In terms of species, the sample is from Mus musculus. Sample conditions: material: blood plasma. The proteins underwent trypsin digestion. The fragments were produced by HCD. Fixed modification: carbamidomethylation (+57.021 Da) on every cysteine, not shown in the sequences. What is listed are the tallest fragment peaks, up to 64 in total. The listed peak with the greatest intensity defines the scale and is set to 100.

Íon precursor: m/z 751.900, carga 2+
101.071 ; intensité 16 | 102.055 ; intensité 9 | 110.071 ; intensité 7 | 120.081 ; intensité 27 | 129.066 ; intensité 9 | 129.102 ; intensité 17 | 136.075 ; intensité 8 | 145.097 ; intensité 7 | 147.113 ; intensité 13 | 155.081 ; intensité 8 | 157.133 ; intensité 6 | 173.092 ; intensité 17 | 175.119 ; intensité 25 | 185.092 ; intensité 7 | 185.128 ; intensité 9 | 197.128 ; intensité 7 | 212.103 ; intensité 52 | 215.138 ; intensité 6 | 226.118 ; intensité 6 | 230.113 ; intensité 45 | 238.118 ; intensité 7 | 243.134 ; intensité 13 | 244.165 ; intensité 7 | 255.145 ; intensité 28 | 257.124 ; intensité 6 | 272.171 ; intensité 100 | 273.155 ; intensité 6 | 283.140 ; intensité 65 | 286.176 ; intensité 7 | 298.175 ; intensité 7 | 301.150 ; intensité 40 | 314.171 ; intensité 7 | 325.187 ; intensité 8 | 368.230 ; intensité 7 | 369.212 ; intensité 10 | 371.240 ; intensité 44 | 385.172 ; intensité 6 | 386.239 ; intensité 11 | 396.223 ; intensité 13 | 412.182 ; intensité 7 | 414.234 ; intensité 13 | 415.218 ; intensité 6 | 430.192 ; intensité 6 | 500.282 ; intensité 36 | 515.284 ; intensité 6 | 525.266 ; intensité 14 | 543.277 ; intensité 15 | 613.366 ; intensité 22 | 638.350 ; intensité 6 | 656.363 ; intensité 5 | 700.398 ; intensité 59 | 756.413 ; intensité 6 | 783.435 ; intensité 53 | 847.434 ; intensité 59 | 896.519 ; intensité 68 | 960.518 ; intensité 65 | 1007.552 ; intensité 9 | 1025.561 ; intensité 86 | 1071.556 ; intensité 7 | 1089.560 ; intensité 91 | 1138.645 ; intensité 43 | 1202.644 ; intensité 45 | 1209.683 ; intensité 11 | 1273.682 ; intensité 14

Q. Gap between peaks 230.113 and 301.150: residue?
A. Observed difference: 71.037. Matching residue: alanine (A). Residue mass: 71.037.

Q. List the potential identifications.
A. GATALELM(ox)SIEVPR
Estimated probability: 0.99

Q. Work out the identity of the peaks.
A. y_1 (175.12), y_2 (272.17), y_3 (371.24), y_4 (500.28), y_5 (613.37), y_6 (700.40), y_7 (847.43), y_8 (960.52), y_9 (1089.56), y_10 (1202.64), y_11 (1273.68), b_2 (129.07), b_3 (230.11), b_4 (301.15), b_5 (414.23), b_6 (543.28), b_7 (656.36), y_2-NH3 (255.15), y_7-CH4SO (783.44), y_7-H2O^2 (415.22), y_8-CH4SO (896.52), y_9-CH4SO (1025.56), y_9-H2O (1071.56), y_10-CH4SO (1138.65), y_11-CH4SO (1209.68), b_3-H2O (212.10), b_4-H2O (283.14), b_5-H2O (396.22), b_6-H2O (525.27), b_7-H2O (638.35), a_2 (101.07), a_4 (273.16), a_5 (386.24), a_6 (515.28), AT-CO internal (145.10), AT-H2O internal (155.08), AL-CO internal (157.13), AT internal (173.09), AL internal (185.13), VP internal (197.13), LE-CO internal (215.14), LE internal (243.13), TAL internal (286.18), ALE internal (314.17), E immonium (102.06)

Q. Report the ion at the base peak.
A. m/z 272.171 is y_2: the last 2 residues (PR), charge 1+.

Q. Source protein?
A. Coagulation factor VII (F7, P70375), residues 332 to 345.